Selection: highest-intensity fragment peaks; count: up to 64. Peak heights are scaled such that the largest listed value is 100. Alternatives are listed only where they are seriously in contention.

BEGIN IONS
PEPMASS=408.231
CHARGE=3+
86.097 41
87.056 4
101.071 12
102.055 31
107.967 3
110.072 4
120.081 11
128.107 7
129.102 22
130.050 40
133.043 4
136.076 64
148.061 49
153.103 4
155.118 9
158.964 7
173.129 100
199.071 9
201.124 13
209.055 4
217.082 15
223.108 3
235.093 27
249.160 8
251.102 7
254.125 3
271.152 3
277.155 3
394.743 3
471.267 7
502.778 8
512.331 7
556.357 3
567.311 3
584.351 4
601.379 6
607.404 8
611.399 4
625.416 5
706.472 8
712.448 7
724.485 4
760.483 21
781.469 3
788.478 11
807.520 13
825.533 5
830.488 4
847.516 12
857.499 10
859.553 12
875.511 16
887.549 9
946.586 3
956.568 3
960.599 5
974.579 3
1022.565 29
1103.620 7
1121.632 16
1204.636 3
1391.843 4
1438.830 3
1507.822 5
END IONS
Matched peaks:
y1+ 148.06
y2+ 235.09
y8+ 1022.57
y9+ 1121.63
b2+ 201.12
b4+ 471.27
b5+ 584.35
b6+ 712.45
b7+ 825.53
y1-H2O+ 130.05
y2-H2O+ 217.08
y8-H2O++ 502.78
y9-H2O+ 1103.62
b7-H2O+ 807.52
a2+ 173.13
a5+ 556.36
int YS-CO 223.11
int LY-CO 249.16
int YS 251.10
int NR 271.15
int LY 277.16
int NRIK 512.33
imm(L/I) 86.10
imm(N) 87.06
imm(E) 102.06
imm(Y) 136.08
Interpretation: TVNRIKLYSE (0.99)
Molecular formula: C54H91N15O17
Calculated mass: 1221.6717 Da
Explained intensity: 66%
From protein: Rab GDP dissociation inhibitor alpha (GDI1, P31150)
Protein positions: 205-214
Taxon: Homo sapiens
Measured neutral mass: 1221.671 Da
Stretches of unproven order: N3-R4

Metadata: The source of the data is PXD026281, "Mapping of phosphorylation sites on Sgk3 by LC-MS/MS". Species sampled: Homo sapiens. Conditions of this sample: strain: HEK 293T cells (expression host); material: purified recombinant Sgk3 protein; extract: GluC digest. The protease used was Glu-C. Instrument for these spectra: Q Exactive. Charge deconvolution was applied to those fragments whose charge was readable.